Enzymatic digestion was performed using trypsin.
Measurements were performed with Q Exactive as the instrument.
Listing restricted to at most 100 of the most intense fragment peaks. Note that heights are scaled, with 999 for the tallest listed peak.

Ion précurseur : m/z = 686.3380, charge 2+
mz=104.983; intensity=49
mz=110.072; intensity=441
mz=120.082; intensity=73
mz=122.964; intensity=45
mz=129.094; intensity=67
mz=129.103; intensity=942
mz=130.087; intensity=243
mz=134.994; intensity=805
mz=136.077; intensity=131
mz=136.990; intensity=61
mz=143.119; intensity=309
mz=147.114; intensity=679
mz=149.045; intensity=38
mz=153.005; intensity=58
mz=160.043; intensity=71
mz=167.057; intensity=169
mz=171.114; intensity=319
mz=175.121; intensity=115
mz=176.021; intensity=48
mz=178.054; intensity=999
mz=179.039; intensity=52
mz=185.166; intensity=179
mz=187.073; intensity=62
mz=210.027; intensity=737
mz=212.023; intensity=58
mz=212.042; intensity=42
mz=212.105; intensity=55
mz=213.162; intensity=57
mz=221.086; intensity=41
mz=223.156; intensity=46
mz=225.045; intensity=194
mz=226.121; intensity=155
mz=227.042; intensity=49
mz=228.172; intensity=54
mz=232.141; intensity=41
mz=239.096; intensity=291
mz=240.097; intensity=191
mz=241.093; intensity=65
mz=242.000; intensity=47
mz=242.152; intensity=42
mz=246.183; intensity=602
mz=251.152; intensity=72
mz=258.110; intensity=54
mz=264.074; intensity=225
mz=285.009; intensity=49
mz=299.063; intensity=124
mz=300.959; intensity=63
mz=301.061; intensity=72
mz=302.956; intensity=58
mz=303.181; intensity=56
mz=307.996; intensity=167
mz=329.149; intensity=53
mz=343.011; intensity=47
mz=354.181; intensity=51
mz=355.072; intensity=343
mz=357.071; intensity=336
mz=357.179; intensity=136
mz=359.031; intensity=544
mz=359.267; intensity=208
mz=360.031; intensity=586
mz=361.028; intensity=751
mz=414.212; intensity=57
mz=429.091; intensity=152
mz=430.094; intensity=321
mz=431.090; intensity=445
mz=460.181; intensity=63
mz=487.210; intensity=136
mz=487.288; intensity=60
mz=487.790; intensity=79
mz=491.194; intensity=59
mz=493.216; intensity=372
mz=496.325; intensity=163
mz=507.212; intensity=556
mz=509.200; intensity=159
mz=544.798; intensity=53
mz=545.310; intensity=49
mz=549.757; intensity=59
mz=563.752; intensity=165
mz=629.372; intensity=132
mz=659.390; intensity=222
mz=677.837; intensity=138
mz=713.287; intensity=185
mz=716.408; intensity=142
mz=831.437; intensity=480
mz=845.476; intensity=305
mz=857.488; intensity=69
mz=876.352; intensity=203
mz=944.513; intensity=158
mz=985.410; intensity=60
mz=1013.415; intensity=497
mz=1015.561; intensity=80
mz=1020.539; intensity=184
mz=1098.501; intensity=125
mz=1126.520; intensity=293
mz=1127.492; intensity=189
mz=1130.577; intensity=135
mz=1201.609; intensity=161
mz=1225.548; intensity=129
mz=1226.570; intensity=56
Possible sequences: {"[Gln->pyro-Glu]-QGDDKWYHIVK": "near certain, 99%"}
Modifications: cyclisation to pyroglutamate on the N-terminus | Precursor error: -0.3 ppm | Cleavages seen: 8 of 10 | Neutral mass: 1370.661 Da | Order not fixed by the main ion series: Q1-D3
Annotated peaks:
110.072: imm H
129.103: y1-H2O
130.087: y1-NH3
136.077: imm Y
147.114: y1
228.172: y2-H2O
246.183: y2
359.267: y3
414.212: int. YHI
487.210: int. WYH
487.288: y7++
496.325: y4
507.212: b8++
509.200: b5-H2O
544.798: y8++
563.752: b9++
659.390: y5
677.837: precursor-NH3++
713.287: b6
845.476: y6
876.352: b7
1013.415: b8
1225.548: b10